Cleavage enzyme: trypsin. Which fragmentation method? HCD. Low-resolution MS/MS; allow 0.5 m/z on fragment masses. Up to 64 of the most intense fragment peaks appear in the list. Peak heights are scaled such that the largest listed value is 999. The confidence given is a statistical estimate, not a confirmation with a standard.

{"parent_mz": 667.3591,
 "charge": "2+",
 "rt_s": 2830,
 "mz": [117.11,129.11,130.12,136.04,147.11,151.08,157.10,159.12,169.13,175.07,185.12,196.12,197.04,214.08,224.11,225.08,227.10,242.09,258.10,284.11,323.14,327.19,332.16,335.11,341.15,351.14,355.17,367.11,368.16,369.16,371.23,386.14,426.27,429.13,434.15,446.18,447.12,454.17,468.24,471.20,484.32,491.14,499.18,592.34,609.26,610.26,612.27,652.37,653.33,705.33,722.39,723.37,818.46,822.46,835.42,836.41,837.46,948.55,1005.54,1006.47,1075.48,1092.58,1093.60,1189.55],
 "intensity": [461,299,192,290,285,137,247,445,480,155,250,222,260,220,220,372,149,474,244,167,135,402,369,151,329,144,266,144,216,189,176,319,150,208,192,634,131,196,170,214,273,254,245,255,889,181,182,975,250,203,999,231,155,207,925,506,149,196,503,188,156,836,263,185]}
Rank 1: [+57.0215]-SPSGLLLYNGQK
Confidence: uncertain
Neutral mass: 1332.704 Da
Peak annotations:
mz,ion
147.11,y1 +K
332.16,y3 +GQ
446.18,y4 +N
609.26,y5 +Y
722.39,y6 +L
835.42,y7 +L
948.55,y8 +L
1005.54,y9 +G
1092.58,y10 +S
1189.55,y11 +P
242.09,b2 +[+57.0215]-SP
386.14,b4 +SG
499.18,b5 +L
612.27,b6 +L
129.11,y1-H2O
258.10,y2-NH3
429.13,y4-NH3
705.33,y6-NH3
818.46,y7-NH3
224.11,b2-H2O
368.16,b4-H2O
117.11,a1
214.08,a2
471.20,a5
136.04,Y immonium
447.12,y4 M+1
610.26,y5 M+1
723.37,y6 M+1
836.41,y7 M+1
1006.47,y9 M+1
1093.60,y10 M+1